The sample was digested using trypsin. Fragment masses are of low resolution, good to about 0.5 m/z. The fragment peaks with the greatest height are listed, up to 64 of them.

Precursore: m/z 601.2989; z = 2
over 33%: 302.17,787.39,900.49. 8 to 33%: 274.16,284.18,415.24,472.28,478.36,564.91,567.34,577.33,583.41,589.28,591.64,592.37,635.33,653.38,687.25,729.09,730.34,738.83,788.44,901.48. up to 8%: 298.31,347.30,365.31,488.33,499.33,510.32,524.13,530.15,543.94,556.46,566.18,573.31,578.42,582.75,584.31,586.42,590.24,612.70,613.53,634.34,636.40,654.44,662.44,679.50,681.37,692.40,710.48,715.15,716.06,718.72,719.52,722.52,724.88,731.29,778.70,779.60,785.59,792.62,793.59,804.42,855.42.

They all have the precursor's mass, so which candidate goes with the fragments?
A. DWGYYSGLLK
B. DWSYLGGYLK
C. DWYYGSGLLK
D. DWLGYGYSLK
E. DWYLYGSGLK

D, that is, DWLGYGYSLK. Count of matched b and y ions: 3 for A, 5 for B, 3 for C, 15 for D and 4 for E.

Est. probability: 0.99
Explained peaks: a2 = 274.16; b2-H2O = 284.18; b2 = 302.17; y3 = 347.30; b3 = 415.24; b4 = 472.28; y4 = 510.32; y5 = 567.34; precursor-H2O^2 = 592.37; b5 = 635.33; b5 isotope = 636.40; b6 = 692.40; y6 = 730.34; y6 isotope = 731.29; y7 = 787.39; y7 isotope = 788.44; b7 = 855.42; y8 = 900.49; y8 isotope = 901.48